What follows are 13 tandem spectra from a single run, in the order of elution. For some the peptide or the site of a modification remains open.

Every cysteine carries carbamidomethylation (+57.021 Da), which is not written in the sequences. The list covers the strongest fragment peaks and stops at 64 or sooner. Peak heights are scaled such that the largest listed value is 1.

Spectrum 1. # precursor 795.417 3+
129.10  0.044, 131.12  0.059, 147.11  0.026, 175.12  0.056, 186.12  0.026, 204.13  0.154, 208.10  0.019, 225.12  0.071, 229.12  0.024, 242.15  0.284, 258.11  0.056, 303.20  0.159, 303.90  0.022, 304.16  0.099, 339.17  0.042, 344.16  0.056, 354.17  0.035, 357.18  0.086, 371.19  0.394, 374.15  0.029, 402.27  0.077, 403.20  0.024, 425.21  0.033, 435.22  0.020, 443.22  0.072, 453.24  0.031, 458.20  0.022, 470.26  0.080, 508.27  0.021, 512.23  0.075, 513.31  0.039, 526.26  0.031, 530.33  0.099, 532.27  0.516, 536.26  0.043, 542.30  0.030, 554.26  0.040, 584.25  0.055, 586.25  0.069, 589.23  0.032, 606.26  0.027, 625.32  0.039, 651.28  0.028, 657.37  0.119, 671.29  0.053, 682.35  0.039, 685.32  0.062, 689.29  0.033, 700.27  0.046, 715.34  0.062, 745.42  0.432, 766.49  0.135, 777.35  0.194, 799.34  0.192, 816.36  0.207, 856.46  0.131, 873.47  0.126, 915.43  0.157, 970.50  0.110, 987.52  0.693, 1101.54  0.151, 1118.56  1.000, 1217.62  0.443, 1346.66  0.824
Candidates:
* QYKTEKLQEVM[Oxidation]NQSQQVVGK isolated at M+3 | very likely, 90%
Protein: Thioredoxin domain-containing protein (PPAR00522_LOCUS1046, A0A7S0UJQ5) | Neutral mass: 2383.229 Da (M+3 peak)
Fragment annotation: y1-H2O+ at 129.10; y1+ at 147.11; y2-H2O+ at 186.12; y2+ at 204.13; y3+ at 303.20; QEV-H2O internal at 339.17; QSQ internal at 344.16; QEV internal at 357.18; LQE internal at 371.19; y4+ at 402.27; b3-NH3+ at 403.20; SQQV internal at 443.22; NQSQ internal at 458.20; LQEV internal at 470.26; y5-NH3+ at 513.31; y5+ at 530.33; y7+ at 745.42; y8-NH3+ at 856.46; y8+ at 873.47; y9-NH3+ at 970.50; y9+ at 987.52; y19-NH3++ at 1118.56

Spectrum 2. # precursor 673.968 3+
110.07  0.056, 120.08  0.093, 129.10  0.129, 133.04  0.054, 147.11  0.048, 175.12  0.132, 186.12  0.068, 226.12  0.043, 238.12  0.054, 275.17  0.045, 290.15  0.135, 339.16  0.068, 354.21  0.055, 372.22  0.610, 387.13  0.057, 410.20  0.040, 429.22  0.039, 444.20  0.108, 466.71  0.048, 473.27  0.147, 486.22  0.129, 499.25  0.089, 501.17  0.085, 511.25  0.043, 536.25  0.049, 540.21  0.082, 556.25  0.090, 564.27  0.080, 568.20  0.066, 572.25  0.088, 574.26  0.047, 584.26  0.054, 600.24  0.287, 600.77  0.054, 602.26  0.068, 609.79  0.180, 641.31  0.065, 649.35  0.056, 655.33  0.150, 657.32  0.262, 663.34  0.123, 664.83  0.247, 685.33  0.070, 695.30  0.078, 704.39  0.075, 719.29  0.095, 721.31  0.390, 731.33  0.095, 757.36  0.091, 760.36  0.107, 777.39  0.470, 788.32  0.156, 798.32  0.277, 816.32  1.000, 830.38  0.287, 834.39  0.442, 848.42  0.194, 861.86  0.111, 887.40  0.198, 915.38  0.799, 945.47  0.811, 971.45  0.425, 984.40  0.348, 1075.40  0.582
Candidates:
* FTDEHGEVCPANW[Trp->Kynurenin]TPGAK | very likely, 90%
Protein: Peroxiredoxin (PPAR00522_LOCUS22015, A0A7S0YR55) | Neutral mass: 2018.882 Da
Fragment annotation: imm. H at 110.07; imm. F at 120.08; y1-H2O+ at 129.10; imm. C(cam) at 133.04; y1+ at 147.11; PGA internal at 226.12; y3+ at 275.17; y4-H2O+ at 354.21; y4+ at 372.22; y5+ at 473.27; PANW[Trp->Kynurenin]T internal at 574.26; y6+ at 663.34; y7-NH3+ at 760.36; y7+ at 777.39; a7+ at 788.32; b7+ at 816.32; y8+ at 848.42; b8+ at 915.38; y9+ at 945.47; b9+ at 1075.40

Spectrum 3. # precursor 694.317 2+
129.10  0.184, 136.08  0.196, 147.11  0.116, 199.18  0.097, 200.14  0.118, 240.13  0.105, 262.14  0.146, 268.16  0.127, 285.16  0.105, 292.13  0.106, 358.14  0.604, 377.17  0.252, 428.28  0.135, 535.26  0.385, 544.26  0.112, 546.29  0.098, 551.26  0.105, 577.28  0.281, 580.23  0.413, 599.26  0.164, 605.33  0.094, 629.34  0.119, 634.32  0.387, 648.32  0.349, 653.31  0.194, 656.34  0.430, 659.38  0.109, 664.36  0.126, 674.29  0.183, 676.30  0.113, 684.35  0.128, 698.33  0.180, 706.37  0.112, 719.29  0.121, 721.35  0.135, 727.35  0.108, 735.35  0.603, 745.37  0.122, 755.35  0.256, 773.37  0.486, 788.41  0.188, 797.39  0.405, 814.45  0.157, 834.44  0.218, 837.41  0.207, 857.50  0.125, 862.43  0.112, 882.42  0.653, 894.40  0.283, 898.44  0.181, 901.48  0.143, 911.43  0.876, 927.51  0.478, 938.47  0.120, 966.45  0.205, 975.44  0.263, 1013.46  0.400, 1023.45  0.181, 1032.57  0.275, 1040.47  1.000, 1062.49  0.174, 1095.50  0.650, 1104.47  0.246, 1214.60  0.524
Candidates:
* YQEEMTEVVMK isolated at M+1 | very likely, 85%
* anything else | long shot, 15%
Protein: phosphoribosylaminoimidazole carboxylase (PPAR00522_LOCUS19010, A0A7S0VHZ4) | Neutral mass: 1386.619 Da (M+1 peak)
Fragment annotation: y1-H2O+ at 129.10; imm. Y at 136.08; y1+ at 147.11; b2+ at 292.13; y5+ at 605.33; y6+ at 706.37; y7+ at 837.41; y8+ at 966.45; y9+ at 1095.50

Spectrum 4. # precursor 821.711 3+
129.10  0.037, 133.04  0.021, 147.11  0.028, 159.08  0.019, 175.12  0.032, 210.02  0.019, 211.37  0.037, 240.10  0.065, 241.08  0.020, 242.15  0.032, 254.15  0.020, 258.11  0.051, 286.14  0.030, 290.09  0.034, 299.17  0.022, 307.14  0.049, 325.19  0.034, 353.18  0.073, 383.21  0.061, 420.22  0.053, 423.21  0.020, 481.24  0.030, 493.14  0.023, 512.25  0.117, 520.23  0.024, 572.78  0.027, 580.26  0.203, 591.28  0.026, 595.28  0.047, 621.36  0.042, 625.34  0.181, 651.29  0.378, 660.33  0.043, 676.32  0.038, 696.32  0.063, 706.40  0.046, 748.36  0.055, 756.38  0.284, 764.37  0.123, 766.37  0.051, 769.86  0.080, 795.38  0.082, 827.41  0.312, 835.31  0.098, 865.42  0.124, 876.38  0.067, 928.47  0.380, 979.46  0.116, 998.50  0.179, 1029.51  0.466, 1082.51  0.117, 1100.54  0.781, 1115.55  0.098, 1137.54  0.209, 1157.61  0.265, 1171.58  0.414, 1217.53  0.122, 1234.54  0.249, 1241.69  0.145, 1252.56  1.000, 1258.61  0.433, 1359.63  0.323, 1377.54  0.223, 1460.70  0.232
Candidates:
* EQLQMDQETTSAATTAMIEAHR isolated at M+1 | very likely, 85%
* EQLQMDQ[Deamidated]ETTSAATTAMIEAHR | long shot, 10%
Deamidation and a 13C precursor both add about 1 Da.
Protein: Kinesin-like protein (PPAR00522_LOCUS15796, A0A7S0V742) | Neutral mass: 2462.111 Da (M+1 peak)
Fragment annotation under the best match: y1+ at 175.12; b2-H2O+ at 240.10; b2-NH3+ at 241.08; QL internal at 242.15; b2+ at 258.11; b3-H2O+ at 353.18; y3+ at 383.21; b4-H2O+ at 481.24; y4+ at 512.25; y5+ at 625.34; y6+ at 756.38; y15++ at 795.38; y7+ at 827.41; y8+ at 928.47; y9+ at 1029.51; y10+ at 1100.54; y11+ at 1171.58; y12+ at 1258.61; y13+ at 1359.63; y14+ at 1460.70

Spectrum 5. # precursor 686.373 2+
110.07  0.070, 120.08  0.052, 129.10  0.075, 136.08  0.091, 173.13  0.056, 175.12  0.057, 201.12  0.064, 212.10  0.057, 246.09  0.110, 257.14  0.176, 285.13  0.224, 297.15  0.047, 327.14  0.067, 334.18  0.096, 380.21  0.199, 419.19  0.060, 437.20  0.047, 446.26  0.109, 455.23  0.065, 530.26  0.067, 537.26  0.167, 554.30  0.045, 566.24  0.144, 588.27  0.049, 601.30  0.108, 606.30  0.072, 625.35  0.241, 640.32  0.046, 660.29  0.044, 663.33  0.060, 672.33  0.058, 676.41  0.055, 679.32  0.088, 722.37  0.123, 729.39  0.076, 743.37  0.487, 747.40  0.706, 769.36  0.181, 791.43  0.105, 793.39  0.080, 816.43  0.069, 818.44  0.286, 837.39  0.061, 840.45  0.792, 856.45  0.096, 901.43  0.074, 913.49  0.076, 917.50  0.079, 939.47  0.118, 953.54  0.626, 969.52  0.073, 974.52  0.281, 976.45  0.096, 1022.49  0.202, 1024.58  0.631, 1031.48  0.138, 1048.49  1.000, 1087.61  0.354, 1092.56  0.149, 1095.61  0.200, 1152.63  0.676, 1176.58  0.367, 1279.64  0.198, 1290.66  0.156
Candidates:
* HFLGVAPLTW[Dioxidation]AK | very likely, 90%
Neutral mass: 1370.731 Da
Fragment annotation: imm. H at 110.07; imm. F at 120.08; y1-H2O+ at 129.10; y2-NH3+ at 201.12; a2+ at 257.14; b2+ at 285.13; b3-H2O+ at 380.21; y3-NH3+ at 419.19; PLTW[Dioxidation] internal at 530.26; y4+ at 537.26; b5+ at 554.30; b6+ at 625.35; y6-H2O+ at 729.39; y6+ at 747.40; y7+ at 818.44; y8+ at 917.50; y9+ at 974.52; y10+ at 1087.61

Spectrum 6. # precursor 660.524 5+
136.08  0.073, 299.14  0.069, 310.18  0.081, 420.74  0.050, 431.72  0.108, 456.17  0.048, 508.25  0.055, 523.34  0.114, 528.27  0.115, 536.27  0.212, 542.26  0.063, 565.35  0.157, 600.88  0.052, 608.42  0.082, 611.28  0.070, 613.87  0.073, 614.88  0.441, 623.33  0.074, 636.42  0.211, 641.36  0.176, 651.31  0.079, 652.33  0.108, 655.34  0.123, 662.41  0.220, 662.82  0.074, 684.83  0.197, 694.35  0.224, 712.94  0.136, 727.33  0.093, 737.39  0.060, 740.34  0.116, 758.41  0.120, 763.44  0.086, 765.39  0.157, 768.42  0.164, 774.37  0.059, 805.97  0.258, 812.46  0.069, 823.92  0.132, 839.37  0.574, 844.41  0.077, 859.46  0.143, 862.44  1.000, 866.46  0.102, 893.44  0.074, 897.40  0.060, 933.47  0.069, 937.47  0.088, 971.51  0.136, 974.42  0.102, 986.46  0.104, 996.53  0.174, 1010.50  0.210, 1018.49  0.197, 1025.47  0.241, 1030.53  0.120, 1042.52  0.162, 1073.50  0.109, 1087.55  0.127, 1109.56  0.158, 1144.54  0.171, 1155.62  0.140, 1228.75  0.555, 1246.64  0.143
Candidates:
* VR[Methyl]PIGVM[Oxidation]GMLDQGEGDDKLIAVHADDPEYK | long shot, 25%
* anything else | likely, 75%
Neutral mass: 3297.584 Da
Fragment annotation: imm. Y at 136.08; y2+ at 310.18; b8++ at 420.74; y4+ at 536.27; a6+ at 608.42; b6+ at 636.42; b12-H2O++ at 655.34; y16++ at 893.44; b9+ at 971.51; y8+ at 974.42; y18++ at 986.46; y28+++ at 1010.50; y9+ at 1073.50; y10+ at 1144.54

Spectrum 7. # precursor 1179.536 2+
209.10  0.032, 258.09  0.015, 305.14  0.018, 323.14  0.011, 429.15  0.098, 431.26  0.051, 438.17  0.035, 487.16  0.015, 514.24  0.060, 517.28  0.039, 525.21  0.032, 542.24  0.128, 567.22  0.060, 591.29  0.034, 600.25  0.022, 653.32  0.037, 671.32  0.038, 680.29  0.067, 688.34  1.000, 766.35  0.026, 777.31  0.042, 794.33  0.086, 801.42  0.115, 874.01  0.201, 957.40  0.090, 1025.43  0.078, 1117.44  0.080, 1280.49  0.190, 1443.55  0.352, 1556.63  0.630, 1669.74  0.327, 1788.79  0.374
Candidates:
* HANDELNYCYYLIPCGNIK isolated at M+1 | near certain, 99%
Protein: FAD-binding domain-containing protein (PPAR00522_LOCUS5801, A0A7S0UUD0) | Neutral mass: 2357.057 Da (M+1 peak)
Fragment annotation: b2+ at 209.10; PC internal at 258.09; b3-H2O+ at 305.14; b3+ at 323.14; PCGN internal at 429.15; y4+ at 431.26; b4+ at 438.17; YCY internal at 487.16; PCGNI internal at 542.24; b5+ at 567.22; y5+ at 591.29; CYYL internal at 600.25; y6-NH3+ at 671.32; b6+ at 680.29; y6+ at 688.34; b7-NH3+ at 777.31; b7+ at 794.33; y7+ at 801.42; b8+ at 957.40; b9+ at 1117.44; b10+ at 1280.49; b11+ at 1443.55; b12+ at 1556.63; b13+ at 1669.74

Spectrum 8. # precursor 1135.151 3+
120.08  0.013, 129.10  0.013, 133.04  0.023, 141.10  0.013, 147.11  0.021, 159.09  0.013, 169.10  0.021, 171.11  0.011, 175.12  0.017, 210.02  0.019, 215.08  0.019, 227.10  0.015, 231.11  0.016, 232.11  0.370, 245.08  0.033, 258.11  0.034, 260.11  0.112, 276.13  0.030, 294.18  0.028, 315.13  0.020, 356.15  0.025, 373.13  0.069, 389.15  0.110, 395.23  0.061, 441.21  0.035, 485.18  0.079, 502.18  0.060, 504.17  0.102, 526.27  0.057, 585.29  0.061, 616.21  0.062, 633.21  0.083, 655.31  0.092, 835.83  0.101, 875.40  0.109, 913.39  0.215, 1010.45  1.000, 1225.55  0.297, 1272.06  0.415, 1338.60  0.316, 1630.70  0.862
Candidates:
* CVEDEQVFQQEGWHYELNTPEEEMTFK isolated at M+1 | likely, 70%
* CVEDEQ[Deamidated]VFQQEGWHYELNTPEEEMTFK | long shot, 25%
Deamidation and a 13C precursor both add about 1 Da.
Protein: Peptidase M16C associated domain-containing protein (PPAR00522_LOCUS9096, A0A7S0UVG3) | Neutral mass: 3402.431 Da (M+1 peak)
Fragment annotation under the best match: imm. F at 120.08; y1-H2O+ at 129.10; a1+ at 133.04; y1+ at 147.11; imm. W at 159.09; PE internal at 227.10; a2+ at 232.11; ED internal at 245.08; EQ internal at 258.11; b2+ at 260.11; FQ internal at 276.13; y2+ at 294.18; QEG internal at 315.13; PEE internal at 356.15; DEQ internal at 373.13; b3+ at 389.15; y3+ at 395.23; PEEE internal at 485.18; EDEQ internal at 502.18; b4+ at 504.17; y4+ at 526.27; b5+ at 633.21; y5+ at 655.31; y14-H2O++ at 875.40; y7+ at 913.39; y8+ at 1010.45; y10+ at 1225.55; y20++ at 1272.06

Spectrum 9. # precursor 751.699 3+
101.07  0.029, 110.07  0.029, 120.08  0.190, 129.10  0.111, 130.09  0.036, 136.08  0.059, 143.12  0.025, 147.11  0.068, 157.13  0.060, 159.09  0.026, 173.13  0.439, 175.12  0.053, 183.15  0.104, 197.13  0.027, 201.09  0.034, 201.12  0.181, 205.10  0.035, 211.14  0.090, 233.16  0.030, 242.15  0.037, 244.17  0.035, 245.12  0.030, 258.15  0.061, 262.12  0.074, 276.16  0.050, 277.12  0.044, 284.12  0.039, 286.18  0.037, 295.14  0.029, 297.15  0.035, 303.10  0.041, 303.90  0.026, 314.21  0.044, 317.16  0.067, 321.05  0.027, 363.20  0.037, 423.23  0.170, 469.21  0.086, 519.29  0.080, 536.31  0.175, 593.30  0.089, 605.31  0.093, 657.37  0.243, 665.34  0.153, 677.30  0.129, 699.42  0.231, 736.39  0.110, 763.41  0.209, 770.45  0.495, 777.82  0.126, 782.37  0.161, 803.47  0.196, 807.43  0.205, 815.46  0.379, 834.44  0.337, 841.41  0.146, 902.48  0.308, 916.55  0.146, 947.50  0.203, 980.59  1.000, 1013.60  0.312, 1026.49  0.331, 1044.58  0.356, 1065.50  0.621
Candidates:
* TVFGGMFGNKFEEAAELFEK isolated at M+2 | likely, 80%
* TVFGGMFGN[Deamidated]KFEEAAELFEK isolated at M+1 | long shot, 5%
Deamidation and a 13C precursor both add about 1 Da.
Protein: Uncharacterized protein (PPAR00522_LOCUS18841, A0A7S0VHJ8) | Neutral mass: 2252.075 Da (M+2 peak)
Fragment annotation under the best match: imm. F at 120.08; y1-H2O+ at 129.10; y1-NH3+ at 130.09; y1+ at 147.11; a2+ at 173.13; b2+ at 201.12; y2-H2O+ at 258.15; FGG internal at 262.12; y2+ at 276.16; y3+ at 423.23; y4-NH3+ at 519.29; y4+ at 536.31; y5+ at 665.34; y6+ at 736.39; y7+ at 807.43; y9+ at 1065.50

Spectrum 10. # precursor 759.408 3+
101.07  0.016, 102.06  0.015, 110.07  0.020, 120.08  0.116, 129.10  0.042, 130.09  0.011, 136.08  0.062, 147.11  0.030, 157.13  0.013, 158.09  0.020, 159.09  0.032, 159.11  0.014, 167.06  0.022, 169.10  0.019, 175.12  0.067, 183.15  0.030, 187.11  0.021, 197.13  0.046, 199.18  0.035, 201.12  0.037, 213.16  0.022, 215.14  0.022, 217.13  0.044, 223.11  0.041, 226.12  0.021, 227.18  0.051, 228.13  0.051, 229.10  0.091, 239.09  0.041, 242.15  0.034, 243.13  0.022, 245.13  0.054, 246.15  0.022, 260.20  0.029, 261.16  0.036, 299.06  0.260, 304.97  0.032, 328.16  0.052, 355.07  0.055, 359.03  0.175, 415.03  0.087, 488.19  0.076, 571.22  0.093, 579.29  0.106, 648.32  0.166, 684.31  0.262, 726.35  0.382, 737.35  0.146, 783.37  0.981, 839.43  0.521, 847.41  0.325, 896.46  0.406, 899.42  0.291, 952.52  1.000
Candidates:
* M[Oxidation]GHTQLVIVNNVILFFQER isolated at M+2 | very likely, 95%
Protein: PUA domain-containing protein (PPAR00522_LOCUS8660, A0A7S0UUF1) | Neutral mass: 2275.202 Da (M+2 peak)
Fragment annotation: imm. Q at 101.07; imm. E at 102.06; imm. H at 110.07; imm. F at 120.08; y1-NH3+ at 158.09; y1+ at 175.12; IL-CO internal at 199.18; LV internal at 213.16; IL internal at 227.18; QL internal at 242.15; LF internal at 261.16; VNN internal at 328.16; b5+ at 571.22; y4+ at 579.29; b6+ at 684.31; y5+ at 726.35; b7+ at 783.37; y6+ at 839.43; b8+ at 896.46; y7+ at 952.52

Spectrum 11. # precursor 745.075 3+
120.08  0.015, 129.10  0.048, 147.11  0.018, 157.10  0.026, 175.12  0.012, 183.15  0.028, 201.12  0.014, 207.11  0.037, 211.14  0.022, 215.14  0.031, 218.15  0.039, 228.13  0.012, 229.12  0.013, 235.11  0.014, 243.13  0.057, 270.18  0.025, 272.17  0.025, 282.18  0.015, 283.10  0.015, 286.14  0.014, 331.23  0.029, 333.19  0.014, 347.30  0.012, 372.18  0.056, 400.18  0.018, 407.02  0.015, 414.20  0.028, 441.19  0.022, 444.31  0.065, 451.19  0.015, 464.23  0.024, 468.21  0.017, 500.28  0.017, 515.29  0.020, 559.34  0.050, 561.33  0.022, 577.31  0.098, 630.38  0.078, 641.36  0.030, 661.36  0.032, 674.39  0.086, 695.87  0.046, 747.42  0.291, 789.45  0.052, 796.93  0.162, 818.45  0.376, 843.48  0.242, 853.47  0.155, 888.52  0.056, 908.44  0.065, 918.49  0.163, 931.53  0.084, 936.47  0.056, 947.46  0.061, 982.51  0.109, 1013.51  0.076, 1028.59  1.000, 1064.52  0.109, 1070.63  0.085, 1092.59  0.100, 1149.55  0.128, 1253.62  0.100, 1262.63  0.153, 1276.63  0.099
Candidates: no confident match
Neutral mass: 2232.203 Da

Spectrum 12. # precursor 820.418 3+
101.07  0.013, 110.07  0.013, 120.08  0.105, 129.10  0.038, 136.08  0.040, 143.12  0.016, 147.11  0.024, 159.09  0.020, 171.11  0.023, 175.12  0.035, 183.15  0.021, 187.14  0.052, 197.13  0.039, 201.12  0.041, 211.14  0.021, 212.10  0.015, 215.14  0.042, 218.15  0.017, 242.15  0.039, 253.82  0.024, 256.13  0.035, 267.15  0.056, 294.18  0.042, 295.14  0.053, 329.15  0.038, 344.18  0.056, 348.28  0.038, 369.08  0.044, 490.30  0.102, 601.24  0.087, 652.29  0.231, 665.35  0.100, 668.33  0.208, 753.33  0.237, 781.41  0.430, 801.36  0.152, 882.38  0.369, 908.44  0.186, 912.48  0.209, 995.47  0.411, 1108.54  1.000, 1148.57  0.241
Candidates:
* PNTVQQIEAQIQILETGDDFAK isolated at M+1 | likely, 80%
* PNTVQQIEAQ[Deamidated]IQILETGDDFAK | long shot, 5%
* anything else | long shot, 15%
Deamidation and a 13C precursor both add about 1 Da.
Protein: Uncharacterized protein (PPAR00522_LOCUS17732, A0A7S0VF92) | Neutral mass: 2458.232 Da (M+1 peak)
Fragment annotation under the best match: imm. Q at 101.07; imm. F at 120.08; y1-H2O+ at 129.10; y1+ at 147.11; y2-NH3+ at 201.12; b2+ at 212.10; y2+ at 218.15; b3-H2O+ at 295.14; EAQ internal at 329.15; LET internal at 344.18; y6+ at 652.29; b6+ at 668.33; y7+ at 753.33; b7+ at 781.41; y8+ at 882.38; y9+ at 995.47; y10+ at 1108.54

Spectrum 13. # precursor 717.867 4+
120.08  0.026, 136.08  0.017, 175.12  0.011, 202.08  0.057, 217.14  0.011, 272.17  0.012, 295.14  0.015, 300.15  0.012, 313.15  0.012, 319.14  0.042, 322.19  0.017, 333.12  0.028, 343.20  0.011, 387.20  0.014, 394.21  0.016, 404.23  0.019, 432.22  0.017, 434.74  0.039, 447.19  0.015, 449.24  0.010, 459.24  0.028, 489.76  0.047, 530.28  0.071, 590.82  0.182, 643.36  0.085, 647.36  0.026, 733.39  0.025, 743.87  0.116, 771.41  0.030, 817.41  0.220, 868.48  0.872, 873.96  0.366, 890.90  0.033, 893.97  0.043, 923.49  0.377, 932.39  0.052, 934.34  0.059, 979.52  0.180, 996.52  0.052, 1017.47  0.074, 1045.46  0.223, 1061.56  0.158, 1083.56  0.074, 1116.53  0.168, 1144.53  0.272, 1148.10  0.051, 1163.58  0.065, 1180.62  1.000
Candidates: no peptide assigned
Neutral mass: 2867.439 Da

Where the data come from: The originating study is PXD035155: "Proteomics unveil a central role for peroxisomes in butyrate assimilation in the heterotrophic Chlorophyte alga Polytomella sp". The sample derives from Polytomella sp. SAG 198.80. Experimental condition: strain: SAG 198.80; material: cells; medium: HBP medium with butyrate (1 gC/L); time: exponential growth phase. enzyme=trypsin. For these measurements the instrument was Q Exactive HF.